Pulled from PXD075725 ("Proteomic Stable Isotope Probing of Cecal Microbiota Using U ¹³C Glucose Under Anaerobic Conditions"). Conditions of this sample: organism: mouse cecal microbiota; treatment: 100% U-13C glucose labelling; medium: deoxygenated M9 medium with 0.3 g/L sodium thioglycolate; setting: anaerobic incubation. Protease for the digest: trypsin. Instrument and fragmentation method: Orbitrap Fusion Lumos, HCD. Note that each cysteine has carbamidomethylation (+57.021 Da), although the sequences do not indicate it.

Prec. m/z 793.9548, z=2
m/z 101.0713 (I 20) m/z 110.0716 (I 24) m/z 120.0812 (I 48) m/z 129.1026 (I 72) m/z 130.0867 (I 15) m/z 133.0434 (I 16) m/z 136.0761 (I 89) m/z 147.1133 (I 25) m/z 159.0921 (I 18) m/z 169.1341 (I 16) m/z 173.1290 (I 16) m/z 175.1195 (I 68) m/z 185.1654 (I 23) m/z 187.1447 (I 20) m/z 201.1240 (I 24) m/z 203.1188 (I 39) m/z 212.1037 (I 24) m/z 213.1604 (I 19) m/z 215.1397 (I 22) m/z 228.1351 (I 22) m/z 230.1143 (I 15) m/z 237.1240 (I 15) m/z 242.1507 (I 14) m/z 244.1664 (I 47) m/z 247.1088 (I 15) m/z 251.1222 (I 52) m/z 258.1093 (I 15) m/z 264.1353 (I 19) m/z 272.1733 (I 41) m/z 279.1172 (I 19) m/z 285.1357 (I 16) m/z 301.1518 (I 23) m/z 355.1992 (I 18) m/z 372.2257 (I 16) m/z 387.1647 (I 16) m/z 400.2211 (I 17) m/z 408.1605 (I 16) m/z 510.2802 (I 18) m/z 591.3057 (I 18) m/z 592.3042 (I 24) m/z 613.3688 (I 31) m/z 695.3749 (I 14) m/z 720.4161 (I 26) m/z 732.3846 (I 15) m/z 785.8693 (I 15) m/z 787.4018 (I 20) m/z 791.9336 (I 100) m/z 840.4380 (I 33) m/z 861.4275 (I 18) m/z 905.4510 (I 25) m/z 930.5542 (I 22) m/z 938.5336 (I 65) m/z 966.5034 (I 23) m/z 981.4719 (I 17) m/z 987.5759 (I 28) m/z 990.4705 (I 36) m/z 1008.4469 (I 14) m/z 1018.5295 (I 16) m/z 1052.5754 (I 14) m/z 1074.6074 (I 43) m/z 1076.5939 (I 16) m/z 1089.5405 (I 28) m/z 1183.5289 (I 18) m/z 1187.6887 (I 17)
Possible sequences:
  ATGAVISGPIPLPTHR [high]
Calculated mass: 1585.8940 Da
Mass error: +0.6 ppm
Explained intensity: 19%
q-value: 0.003
Precursor neutral mass: 1585.895 Da
Order not shown by the fragments: A1-G3, P9-I10, P11-L12, P13-H15
Ion assignments:
imm. H 110.0716
y1 175.1195
b3-H2O 212.1037
b3 230.1143
b4 301.1518
b5 400.2211
y4 510.2802
y6 720.4161
y8 930.5542
y9 987.5759
y10 1074.6074
y11 1187.6887
Probably co-isolated: FMEENPEVGALQPK, charge 2, m/z 794.89; its peaks: y1 147.1133, y2 244.1664, b2 279.1172, y3 372.2257, b3 408.1605, y6 613.3688, y9 938.5336, y10 1052.5754